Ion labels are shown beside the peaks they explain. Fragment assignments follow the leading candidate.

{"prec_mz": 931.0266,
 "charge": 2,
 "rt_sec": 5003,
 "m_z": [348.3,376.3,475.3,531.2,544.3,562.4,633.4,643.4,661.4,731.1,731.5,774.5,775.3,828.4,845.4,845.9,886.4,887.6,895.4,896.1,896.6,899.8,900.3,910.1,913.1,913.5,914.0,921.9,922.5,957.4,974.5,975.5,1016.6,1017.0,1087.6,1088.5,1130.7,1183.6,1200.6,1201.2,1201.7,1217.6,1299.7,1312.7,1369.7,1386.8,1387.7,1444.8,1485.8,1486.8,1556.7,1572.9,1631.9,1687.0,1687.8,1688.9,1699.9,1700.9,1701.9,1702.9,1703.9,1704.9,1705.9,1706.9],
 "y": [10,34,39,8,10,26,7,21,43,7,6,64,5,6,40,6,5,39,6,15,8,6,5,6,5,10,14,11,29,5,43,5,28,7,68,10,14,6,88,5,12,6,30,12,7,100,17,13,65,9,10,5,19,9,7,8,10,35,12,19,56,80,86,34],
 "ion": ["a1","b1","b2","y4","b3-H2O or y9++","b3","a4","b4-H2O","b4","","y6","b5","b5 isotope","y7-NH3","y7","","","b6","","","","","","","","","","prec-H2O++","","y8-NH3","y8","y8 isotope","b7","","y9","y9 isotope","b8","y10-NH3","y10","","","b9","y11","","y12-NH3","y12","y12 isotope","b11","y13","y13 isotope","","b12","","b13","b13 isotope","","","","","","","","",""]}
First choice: [+304.2071]-AVSVIIENSLNQNR
How sure: firm, 99%
Chemical formula: C73[13C]7H138N22[15N]2O26
Matched intensity: 63%
Backbone bonds with an ion: 13 of 13
Residues the ladder does not order: none

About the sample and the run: The sample was taken from Streptomyces formicae. Recorded for this sample: material: whole-cell biomass; medium: SFM agar; time: 5 days growth. The digesting enzyme was trypsin. How were the spectra acquired? On Orbitrap Eclipse, using CID. Expect fragment mass errors of up to 0.5 m/z.